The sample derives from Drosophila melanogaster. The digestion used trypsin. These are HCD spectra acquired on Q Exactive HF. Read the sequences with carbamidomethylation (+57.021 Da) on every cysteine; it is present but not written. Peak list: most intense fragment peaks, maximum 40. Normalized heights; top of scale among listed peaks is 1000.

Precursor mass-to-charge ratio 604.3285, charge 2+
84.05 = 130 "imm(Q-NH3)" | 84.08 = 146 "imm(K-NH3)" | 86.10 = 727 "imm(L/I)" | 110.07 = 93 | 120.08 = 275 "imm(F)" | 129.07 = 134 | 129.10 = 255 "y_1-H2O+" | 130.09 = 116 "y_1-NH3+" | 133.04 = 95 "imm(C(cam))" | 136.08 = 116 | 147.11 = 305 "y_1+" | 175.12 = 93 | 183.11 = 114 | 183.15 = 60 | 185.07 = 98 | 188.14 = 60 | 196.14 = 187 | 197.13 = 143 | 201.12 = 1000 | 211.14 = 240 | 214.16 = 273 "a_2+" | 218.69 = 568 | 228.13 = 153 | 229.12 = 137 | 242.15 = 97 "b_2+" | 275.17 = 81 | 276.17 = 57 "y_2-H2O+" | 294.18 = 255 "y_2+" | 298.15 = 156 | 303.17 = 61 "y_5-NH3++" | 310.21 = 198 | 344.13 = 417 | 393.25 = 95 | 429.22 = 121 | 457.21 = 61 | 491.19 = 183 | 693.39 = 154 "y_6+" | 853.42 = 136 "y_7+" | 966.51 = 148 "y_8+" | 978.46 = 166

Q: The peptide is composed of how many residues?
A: 10 residues.

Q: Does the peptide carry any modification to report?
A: None to report.

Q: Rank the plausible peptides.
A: QILCAQSIFK - very high, 99%

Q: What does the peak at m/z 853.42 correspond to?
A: You are looking at y_7+ at m/z 853.42, which corresponds to the last 7 residues (CAQSIFK), charge 1+.

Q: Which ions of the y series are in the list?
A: y1, y2, y6, y7 and y8.

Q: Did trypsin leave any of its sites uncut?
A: No missed cleavages.

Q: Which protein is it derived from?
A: LD44914p (Dmel\CG1635, Q95TK5), residues 260 to 269.